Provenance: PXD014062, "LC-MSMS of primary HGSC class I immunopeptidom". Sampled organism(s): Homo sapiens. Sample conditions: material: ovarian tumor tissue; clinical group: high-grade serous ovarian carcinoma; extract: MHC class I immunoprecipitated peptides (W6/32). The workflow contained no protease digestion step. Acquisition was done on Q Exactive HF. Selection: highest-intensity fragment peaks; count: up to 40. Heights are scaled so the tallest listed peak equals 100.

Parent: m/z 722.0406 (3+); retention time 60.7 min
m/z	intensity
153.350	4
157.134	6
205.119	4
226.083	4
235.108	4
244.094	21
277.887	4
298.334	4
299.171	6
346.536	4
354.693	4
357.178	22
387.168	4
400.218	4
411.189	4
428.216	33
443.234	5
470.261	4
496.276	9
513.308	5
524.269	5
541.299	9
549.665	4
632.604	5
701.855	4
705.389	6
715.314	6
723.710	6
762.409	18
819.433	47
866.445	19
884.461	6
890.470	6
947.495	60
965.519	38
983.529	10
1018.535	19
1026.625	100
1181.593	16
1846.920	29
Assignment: GARPVSSAASVYAGAGGSGSRISV - 90%
PTMs: none; Share of listed intensity explained: 52%; Bonds covered: 10 of 23; Taxon: Homo sapiens; Order taken from the database: G1-S10, S18-R21, S23-V24
Assigned peaks:
mz,ion
947.495,y(11)
819.433,y(9)
965.519,b(11)-H2O
1846.920,b(21)
866.445,b(10)-H2O
1018.535,y(12)
762.409,y(8)
1181.593,y(13)
983.529,b(11)
890.470,y(10)
705.389,y(7)
884.461,b(10)
701.855,b(16) 2+
354.693,b(8)-H2O 2+
235.108,internal YA
205.119,y(2)